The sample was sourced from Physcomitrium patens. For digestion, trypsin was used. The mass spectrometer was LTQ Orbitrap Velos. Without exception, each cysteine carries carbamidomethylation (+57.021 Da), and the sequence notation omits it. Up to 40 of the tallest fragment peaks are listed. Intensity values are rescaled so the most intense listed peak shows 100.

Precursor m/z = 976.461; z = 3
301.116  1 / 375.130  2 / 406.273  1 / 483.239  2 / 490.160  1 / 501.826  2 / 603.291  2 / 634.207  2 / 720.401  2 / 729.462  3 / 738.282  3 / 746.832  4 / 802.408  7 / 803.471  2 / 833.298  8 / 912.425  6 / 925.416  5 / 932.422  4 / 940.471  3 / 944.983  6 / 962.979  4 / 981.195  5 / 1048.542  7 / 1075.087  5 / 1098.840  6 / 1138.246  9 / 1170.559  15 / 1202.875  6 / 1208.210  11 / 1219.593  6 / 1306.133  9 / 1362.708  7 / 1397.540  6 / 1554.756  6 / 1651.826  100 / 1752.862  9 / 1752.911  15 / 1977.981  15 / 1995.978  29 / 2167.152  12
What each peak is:
mz,ion
940.471,y8+
1170.559,y10+
1554.756,y14+
1651.826,y15+
1752.862,y16+
962.979,y18++
1995.978,y19+
1219.593,y24++
375.130,b3+
490.160,b4+
634.207,b6+
833.298,b8+
1977.981,y19-H2O+
Potential peptides:
* (ac)-M(ox)QGDGSQAVATATPAAEITEHEVGTELR (prob. 90%)
Modified residues: acetylation on the N-terminus and oxidation on M1; Formula: C120H195N35O48S; Calculated monoisotopic mass: 2926.3614 Da; Bond coverage: 11 of 27; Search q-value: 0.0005; Order not shown by the fragments: M1-G3, G5-S6, Q7-A8, T11-A12, A15-I18, T19-E20, H21-R28